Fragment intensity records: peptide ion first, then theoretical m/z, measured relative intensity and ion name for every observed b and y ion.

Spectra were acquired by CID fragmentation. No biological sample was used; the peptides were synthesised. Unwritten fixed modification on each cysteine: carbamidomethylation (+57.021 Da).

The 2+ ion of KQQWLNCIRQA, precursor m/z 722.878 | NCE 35
218.114	2	y2
257.161	8	b2
324.168	1	y5^2+
374.215	26	y3
381.190	1	y6^2+
385.219	4	b3
437.732	1	y7^2+
487.299	17	y4
530.771	2	y8^2+
536.274	3	b8^2+
571.299	5	b4
614.324	40	b9^2+
647.329	33	y5
658.830	100	y10^2+
678.354	28	b10^2+
684.383	16	b5
761.372	73	y6
798.426	7	b6
874.456	57	y7
958.456	6	b7
1060.536	65	y8
1071.540	15	b8
1188.594	71	y9
1227.641	4	b9
1316.653	25	y10

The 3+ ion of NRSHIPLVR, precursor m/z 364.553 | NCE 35
136.079	1	b2^2+
137.597	1	y2^2+
175.119	2	y1
194.139	1	y3^2+
242.666	64	y4^2+
248.125	13	b4^2+
271.151	1	b2
274.187	4	y2
299.208	9	y5^2+
304.667	66	b5^2+
353.193	4	b6^2+
358.183	25	b3
367.737	1	y6^2+
387.271	5	y3
409.735	2	b7^2+
411.253	1	y7^2+
459.269	1	b8^2+
484.324	100	y4
489.304	1	y8^2+
495.242	69	b4
597.408	1	y5
608.326	23	b5
734.467	1	y6

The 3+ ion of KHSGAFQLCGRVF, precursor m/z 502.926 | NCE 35
166.086	9	y1
177.100	1	b3^2+
211.132	1	y3^2+
241.130	1	b5^2+
265.155	3	y2
266.161	7	b2
314.664	8	b6^2+
319.658	17	y5^2+
353.193	4	b3
376.200	22	y6^2+
378.693	45	b7^2+
410.215	3	b4
421.256	17	y3
435.235	58	b8^2+
440.229	7	y7^2+
478.277	53	y4
481.252	9	b5
513.763	3	y8^2+
515.250	15	b9^2+
543.761	3	b10^2+
549.282	2	y9^2+
577.792	5	y10^2+
621.308	18	y11^2+
621.812	18	b11^2+
628.320	11	b6
638.308	100	y5
671.346	33	b12^2+
689.838	7	y12^2+
751.392	53	y6
756.379	18	b7
869.463	8	b8
879.451	2	y7
1026.519	1	y8

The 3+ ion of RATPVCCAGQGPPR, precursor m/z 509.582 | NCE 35
165.100	1	b3^2+
175.119	6	y1
185.116	6	y3^2+
213.627	4	y4^2+
228.146	8	b2
263.161	5	b5^2+
272.172	8	y2
277.656	3	y5^2+
306.167	3	y6^2+
329.193	18	b3
341.685	15	y7^2+
343.176	19	b6^2+
369.224	73	y3
421.701	12	y8^2+
423.191	23	b7^2+
426.246	85	y4
458.710	60	b8^2+
487.221	57	b9^2+
501.716	44	y9^2+
525.314	31	b5
551.250	100	y10^2+
554.305	14	y5
579.761	73	b11^2+
599.776	12	y11^2+
611.326	56	y6
628.287	8	b12^2+
676.814	7	b13^2+
682.363	22	y7
685.345	13	b6
842.394	16	y8
845.376	9	b7
916.413	7	b8
973.434	2	b9
1002.424	2	y9
1101.493	1	y10
1158.514	2	b11

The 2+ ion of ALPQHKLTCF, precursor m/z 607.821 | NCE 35
185.128	1	b2
274.153	1	b5^2+
282.181	1	b3
326.117	2	y2
334.675	1	y5^2+
338.200	1	b6^2+
403.205	1	y6^2+
410.240	1	b4
427.165	2	y3
445.266	1	b8^2+
467.234	1	y7^2+
515.761	100	y8^2+
525.282	5	b9^2+
540.249	1	y4
547.299	1	b5
572.303	3	y9^2+
668.344	2	y5
675.394	1	b6
788.478	2	b7
805.403	8	y6
889.525	2	b8
933.461	1	y7
1030.514	6	y8
1049.556	1	b9
1143.598	1	y9

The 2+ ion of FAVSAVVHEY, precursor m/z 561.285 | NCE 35
182.081	3	y1
219.113	43	b2
311.124	5	y2
318.181	24	b3
359.182	10	y6^2+
402.698	1	y7^2+
405.213	11	b4
406.227	1	b8^2+
448.183	39	y3
452.232	24	y8^2+
470.748	8	b9^2+
476.250	25	b5
487.751	1	y9^2+
547.251	42	y4
575.319	17	b6
646.320	56	y5
674.387	17	b7
717.357	35	y6
804.389	100	y7
811.446	17	b8
903.457	79	y8
940.489	10	b9
974.494	4	y9

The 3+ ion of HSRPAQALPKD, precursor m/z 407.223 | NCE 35
134.045	1	y1
180.100	1	y3^2+
191.103	1	b3^2+
225.098	1	b2
236.642	1	y4^2+
262.140	2	y2
275.148	1	b5^2+
336.190	1	y6^2+
339.178	5	b6^2+
359.193	7	y3
371.708	1	y7^2+
374.696	35	b7^2+
381.199	1	b3
431.238	100	b8^2+
472.277	1	y4
479.764	21	b9^2+
498.285	2	y9^2+
541.801	18	y10^2+
543.314	4	y5
543.812	5	b10^2+
549.289	1	b5
671.372	1	y6
677.348	1	b6
748.385	4	b7
839.462	1	y8
861.469	5	b8

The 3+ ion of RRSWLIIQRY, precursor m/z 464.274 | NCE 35
157.108	6	b2^2+
182.081	31	y1
200.624	20	b3^2+
290.166	7	y4^2+
293.664	16	b4^2+
313.210	4	b2
338.182	9	y2
346.708	3	y5^2+
350.206	40	b5^2+
400.242	16	b3
403.250	2	y6^2+
406.748	64	b6^2+
463.290	1	b7^2+
466.241	3	y3
496.290	2	y7^2+
527.319	53	b8^2+
579.325	100	y4
586.321	6	b4
617.856	7	y9^2+
692.409	54	y5
699.405	6	b5
805.493	8	y6
812.489	6	b6
925.573	1	b7
991.572	7	y7
1053.632	1	b8
1078.604	4	y8